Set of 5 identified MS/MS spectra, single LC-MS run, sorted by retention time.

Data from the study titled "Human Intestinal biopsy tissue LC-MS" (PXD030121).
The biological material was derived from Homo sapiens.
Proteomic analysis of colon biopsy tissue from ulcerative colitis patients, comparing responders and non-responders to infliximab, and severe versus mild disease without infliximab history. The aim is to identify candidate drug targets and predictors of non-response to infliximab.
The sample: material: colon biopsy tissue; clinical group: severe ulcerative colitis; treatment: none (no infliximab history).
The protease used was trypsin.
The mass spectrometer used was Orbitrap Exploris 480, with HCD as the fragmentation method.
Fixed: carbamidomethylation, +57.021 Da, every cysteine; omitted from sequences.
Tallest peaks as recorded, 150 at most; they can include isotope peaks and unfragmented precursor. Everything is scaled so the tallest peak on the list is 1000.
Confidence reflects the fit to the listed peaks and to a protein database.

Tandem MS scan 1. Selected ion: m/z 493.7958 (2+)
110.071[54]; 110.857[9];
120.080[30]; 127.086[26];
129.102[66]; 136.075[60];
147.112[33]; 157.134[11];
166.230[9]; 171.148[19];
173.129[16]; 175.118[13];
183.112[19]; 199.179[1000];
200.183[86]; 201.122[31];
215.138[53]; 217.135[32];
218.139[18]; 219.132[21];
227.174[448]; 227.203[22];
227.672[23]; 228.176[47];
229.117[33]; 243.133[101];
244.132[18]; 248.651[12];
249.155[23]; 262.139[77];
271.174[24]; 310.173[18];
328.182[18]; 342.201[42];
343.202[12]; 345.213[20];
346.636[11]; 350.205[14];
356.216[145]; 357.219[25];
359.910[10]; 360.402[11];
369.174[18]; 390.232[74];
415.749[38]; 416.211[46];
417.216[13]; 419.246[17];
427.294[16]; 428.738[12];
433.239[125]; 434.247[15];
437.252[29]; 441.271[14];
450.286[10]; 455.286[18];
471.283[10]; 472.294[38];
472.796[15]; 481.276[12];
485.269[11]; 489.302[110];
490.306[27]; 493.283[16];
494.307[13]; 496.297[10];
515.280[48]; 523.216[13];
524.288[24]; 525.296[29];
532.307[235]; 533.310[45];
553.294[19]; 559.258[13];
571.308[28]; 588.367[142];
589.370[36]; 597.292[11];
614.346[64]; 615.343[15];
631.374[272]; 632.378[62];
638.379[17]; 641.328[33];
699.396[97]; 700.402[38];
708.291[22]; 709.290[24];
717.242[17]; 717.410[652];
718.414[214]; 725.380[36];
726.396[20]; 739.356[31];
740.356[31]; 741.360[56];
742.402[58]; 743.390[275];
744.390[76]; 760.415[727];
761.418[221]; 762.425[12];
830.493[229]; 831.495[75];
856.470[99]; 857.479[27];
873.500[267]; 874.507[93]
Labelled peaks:
* 147.112 = y1
* 262.139 = y2
* 433.239 = y3
* 532.307 = y4
* 631.374 = y5
* 760.415 = y6
* 873.500 = y7
* 437.252 = y7++
* 227.174 = b2
* 356.216 = b3
* 455.286 = b4
* 129.102 = y1-H2O
* 416.211 = y3-NH3
* 515.280 = y4-NH3
* 614.346 = y5-NH3
* 742.402 = y6-H2O
* 743.390 = y6-NH3
* 856.470 = y7-NH3
* 428.738 = y7-NH3++
* 199.179 = a2
* 201.122 = EV-CO internal
* 215.138 = LE-CO internal
* 229.117 = EV internal
* 243.133 = LE internal
* 271.174 = VK(carb) internal
* 310.173 = EVV-H2O internal
* 328.182 = EVV internal
* 342.201 = LEV internal
* 441.271 = LEVV internal
* 485.269 = VVK(carb)D internal
* 200.183 = a2 13C
* 228.176 = b2 13C
* 343.202 = LEV internal 13C
* 357.219 = b3 13C
* 417.216 = y3-NH3 13C
* 533.310 = y4 13C
* 632.378 = y5 13C
* 744.390 = y6-NH3 13C
* 761.418 = y6 13C
* 762.425 = y6 13C2
* 857.479 = y7-NH3 13C
* 874.507 = y7 13C
Call: ILEVVK(carb)DK
Confidence: 90%
Explained intensity: 64%
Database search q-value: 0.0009
From protein: Cytochrome c oxidase subunit 5A, mitochondrial (COX5A, P20674)
Taxon: Homo sapiens
Precursor neutral mass: 985.577 Da

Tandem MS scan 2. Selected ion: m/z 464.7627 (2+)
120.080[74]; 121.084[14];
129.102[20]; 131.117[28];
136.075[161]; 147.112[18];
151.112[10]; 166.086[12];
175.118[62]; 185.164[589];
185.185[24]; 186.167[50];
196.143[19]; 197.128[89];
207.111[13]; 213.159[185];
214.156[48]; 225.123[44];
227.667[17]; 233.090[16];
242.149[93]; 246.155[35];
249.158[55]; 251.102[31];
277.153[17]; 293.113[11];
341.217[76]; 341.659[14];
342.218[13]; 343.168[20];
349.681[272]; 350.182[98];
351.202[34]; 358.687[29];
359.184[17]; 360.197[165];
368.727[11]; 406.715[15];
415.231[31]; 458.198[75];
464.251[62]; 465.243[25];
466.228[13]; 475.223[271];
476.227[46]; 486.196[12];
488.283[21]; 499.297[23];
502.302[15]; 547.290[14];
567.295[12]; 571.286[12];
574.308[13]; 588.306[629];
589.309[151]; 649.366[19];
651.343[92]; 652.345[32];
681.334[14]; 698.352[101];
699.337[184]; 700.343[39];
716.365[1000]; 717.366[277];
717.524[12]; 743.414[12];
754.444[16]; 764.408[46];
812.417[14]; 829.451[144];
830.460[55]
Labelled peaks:
* 175.118 = y1
* 246.155 = y2
* 360.197 = y3
* 475.223 = y4
* 588.306 = y5
* 716.365 = y6
* 358.687 = y6++
* 829.451 = y7
* 415.231 = y7++
* 213.159 = b2
* 341.217 = b3
* 343.168 = y3-NH3
* 458.198 = y4-NH3
* 571.286 = y5-NH3
* 698.352 = y6-H2O
* 699.337 = y6-NH3
* 349.681 = y6-H2O++
* 812.417 = y7-NH3
* 406.715 = y7-NH3++
* 185.164 = a2
* 242.149 = LQ internal
* 186.167 = a2 13C
* 342.218 = b3 13C
* 350.182 = y6-H2O++ 13C
* 476.227 = y4 13C
* 589.309 = y5 13C
* 700.343 = y6-NH3 13C
* 717.366 = y6 13C
* 830.460 = y7 13C
Call: VLQIDNAR
Confidence: 99%
Explained intensity: 79%
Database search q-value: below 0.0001
Precursor neutral mass: 927.511 Da
Peptide ends: one end was not made by the enzyme

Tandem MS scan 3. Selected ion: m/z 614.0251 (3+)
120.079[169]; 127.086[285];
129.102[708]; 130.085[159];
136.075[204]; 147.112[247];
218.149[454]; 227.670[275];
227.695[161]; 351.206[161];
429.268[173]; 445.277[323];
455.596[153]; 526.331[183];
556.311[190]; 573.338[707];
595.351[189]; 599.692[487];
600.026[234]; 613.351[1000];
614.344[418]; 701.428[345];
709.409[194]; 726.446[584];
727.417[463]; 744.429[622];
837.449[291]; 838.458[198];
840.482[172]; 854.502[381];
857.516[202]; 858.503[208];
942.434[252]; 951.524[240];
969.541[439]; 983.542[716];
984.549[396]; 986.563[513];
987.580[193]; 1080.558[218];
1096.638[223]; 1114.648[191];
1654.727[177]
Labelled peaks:
* 147.112 = y1
* 218.149 = y2
* 445.277 = y4
* 573.338 = y5
* 744.429 = y6
* 857.516 = y7
* 429.268 = y7++
* 986.563 = y8
* 526.331 = b5
* 726.446 = b7
* 854.502 = b8
* 983.542 = b9
* 1096.638 = b10
* 129.102 = y1-H2O
* 130.085 = y1-NH3
* 556.311 = y5-NH3
* 727.417 = y6-NH3
* 840.482 = y7-NH3
* 969.541 = y8-NH3
* 595.351 = b6-H2O
* 709.409 = b7-NH3
* 984.549 = b9 13C
Call: KLGINSLQELK(carb)QNIAK
Confidence: 90%
Explained intensity: 58%
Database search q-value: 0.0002
From protein: Tumor protein D52 (TPD52, P55327)
Taxon: Homo sapiens
Precursor neutral mass: 1839.053 Da

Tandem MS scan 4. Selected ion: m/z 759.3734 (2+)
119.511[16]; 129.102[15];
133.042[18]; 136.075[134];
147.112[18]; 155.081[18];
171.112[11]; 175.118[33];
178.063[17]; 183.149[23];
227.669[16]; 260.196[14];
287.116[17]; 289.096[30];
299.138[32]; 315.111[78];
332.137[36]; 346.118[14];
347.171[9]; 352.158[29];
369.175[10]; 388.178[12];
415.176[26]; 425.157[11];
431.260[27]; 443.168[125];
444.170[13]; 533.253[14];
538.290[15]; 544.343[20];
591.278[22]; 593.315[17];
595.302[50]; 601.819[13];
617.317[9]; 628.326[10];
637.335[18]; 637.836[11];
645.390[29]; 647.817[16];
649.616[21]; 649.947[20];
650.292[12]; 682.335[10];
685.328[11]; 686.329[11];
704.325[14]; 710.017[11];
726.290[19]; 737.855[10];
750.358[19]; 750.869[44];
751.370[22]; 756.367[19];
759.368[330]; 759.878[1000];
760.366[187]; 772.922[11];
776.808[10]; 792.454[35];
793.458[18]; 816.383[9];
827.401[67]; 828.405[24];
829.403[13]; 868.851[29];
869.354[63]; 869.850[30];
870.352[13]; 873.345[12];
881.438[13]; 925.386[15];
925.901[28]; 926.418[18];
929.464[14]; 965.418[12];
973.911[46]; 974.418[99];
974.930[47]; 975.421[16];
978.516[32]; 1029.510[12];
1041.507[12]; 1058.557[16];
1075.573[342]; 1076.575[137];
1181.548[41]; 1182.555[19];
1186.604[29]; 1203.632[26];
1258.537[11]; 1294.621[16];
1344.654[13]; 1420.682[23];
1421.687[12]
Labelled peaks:
* 147.112 = y1
* 260.196 = y2
* 431.260 = y4
* 544.343 = y5
* 645.390 = y6
* 792.454 = y7
* 978.516 = y9
* 1075.573 = y10
* 538.290 = y10++
* 1203.632 = y11
* 682.335 = y12++
* 1420.682 = y13
* 155.081 = b2
* 315.111 = b3
* 443.168 = b4
* 726.290 = b7
* 873.345 = b8
* 1258.537 = b12
* 129.102 = y1-H2O
* 1186.604 = y11-NH3
* 593.315 = y11-H2O++
* 425.157 = b4-H2O
* 287.116 = a3
* 415.176 = a4
* 750.358 = p-H2O++
* 759.368 = p++
* 171.112 = LG internal
* 289.096 = CQ internal
* 346.118 = GCQ internal
* 133.042 = imm. C(cam)
* 444.170 = b4 13C
* 793.458 = y7 13C
* 1076.575 = y10 13C
* 1421.687 = y13 13C
Call: PGCQPGEFTLGNIK
Confidence: 99%
Explained intensity: 37%
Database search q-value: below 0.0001
From protein: Neutrophil gelatinase-associated lipocalin (LCN2, P80188)
Taxon: Homo sapiens
Precursor neutral mass: 1516.732 Da
Peptide ends: one end was not made by the enzyme

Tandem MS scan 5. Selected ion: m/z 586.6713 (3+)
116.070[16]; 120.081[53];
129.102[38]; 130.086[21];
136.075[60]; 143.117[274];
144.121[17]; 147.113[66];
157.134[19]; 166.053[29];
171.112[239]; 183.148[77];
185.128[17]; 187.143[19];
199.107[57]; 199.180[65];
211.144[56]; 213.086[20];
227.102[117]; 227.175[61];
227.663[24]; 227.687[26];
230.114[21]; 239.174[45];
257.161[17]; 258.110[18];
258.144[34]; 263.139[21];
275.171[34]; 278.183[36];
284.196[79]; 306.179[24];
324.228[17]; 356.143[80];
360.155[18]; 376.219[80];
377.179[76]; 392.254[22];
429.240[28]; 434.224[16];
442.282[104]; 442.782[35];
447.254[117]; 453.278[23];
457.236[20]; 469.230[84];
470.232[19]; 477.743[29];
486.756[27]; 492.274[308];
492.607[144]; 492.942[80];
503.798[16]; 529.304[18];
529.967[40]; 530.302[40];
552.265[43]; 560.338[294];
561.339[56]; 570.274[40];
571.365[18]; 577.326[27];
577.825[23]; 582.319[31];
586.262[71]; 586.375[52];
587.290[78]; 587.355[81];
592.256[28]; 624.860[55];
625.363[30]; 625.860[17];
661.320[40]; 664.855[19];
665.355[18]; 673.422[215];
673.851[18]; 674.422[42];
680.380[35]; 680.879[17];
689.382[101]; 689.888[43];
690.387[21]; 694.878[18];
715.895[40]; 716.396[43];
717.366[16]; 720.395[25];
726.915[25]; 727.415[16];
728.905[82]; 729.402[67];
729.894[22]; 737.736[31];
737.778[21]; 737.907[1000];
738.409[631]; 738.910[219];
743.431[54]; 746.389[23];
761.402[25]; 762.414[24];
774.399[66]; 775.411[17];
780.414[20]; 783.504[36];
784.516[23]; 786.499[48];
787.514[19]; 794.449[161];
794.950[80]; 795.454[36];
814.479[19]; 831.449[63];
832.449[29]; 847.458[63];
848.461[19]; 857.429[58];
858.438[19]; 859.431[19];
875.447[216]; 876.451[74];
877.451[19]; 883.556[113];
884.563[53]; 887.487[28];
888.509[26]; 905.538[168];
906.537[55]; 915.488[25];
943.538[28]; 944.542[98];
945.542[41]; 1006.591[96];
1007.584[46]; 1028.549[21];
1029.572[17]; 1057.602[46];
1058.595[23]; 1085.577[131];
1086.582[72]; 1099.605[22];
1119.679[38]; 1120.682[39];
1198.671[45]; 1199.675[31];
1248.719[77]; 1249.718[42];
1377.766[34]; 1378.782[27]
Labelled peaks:
* 147.113 = y1
* 275.171 = y2
* 376.219 = y3
* 447.254 = y4
* 560.338 = y5
* 673.422 = y6
* 786.499 = y7
* 883.556 = y8
* 442.282 = y8++
* 1248.719 = y11
* 624.860 = y11++
* 1377.766 = y12
* 689.382 = y12++
* 737.907 = y13++
* 492.274 = y13+++
* 794.449 = y14++
* 529.967 = y14+++
* 171.112 = b2
* 284.196 = b3
* 661.320 = b6
* 774.399 = b7
* 875.447 = b8
* 1085.577 = b10
* 1198.671 = b11
* 129.102 = y1-H2O
* 130.086 = y1-NH3
* 257.161 = y2-H2O
* 258.144 = y2-NH3
* 429.240 = y4-H2O
* 680.380 = y12-H2O++
* 728.905 = y13-H2O++
* 857.429 = b8-H2O
* 143.117 = a2
* 157.134 = LA-CO internal
* 183.148 = LP-CO internal
* 185.128 = LA internal
* 199.107 = TP internal
* 199.180 = LL-CO internal
* 211.144 = LP internal
* 227.102 = PE internal
* 227.175 = LL internal
* 230.114 = TQ internal
* 324.228 = LLP internal
* 592.256 = PEE(na)LT internal
* 144.121 = a2 13C
* 442.782 = y8++ 13C
* 492.607 = y13+++ 13C
* 492.942 = y13+++ 13C2
* 530.302 = y14+++ 13C
* 561.339 = y5 13C
* 625.363 = y11++ 13C
* 625.860 = y11++ 13C2
* 674.422 = y6 13C
* 680.879 = y12-H2O++ 13C
* 689.888 = y12++ 13C
* 690.387 = y12++ 13C2
* 729.402 = y13-H2O++ 13C
* 738.409 = y13++ 13C
* 738.910 = y13++ 13C2
* 794.950 = y14++ 13C
* 795.454 = y14++ 13C2
* 858.438 = b8-H2O 13C
* 876.451 = b8 13C
* 877.451 = b8 13C2
* 884.563 = y8 13C
* 1086.582 = b10 13C
* 1199.675 = b11 13C
* 1249.718 = y11 13C
Call: GLLPEELTPLILATQK + a sodium ion in place of a proton (+21.982 Da) (site open)
Confidence: 90%
From protein: Electron transfer flavoprotein subunit alpha, mitochondrial (ETFA, P13804)
Taxon: Homo sapiens
Precursor neutral mass: 1756.992 Da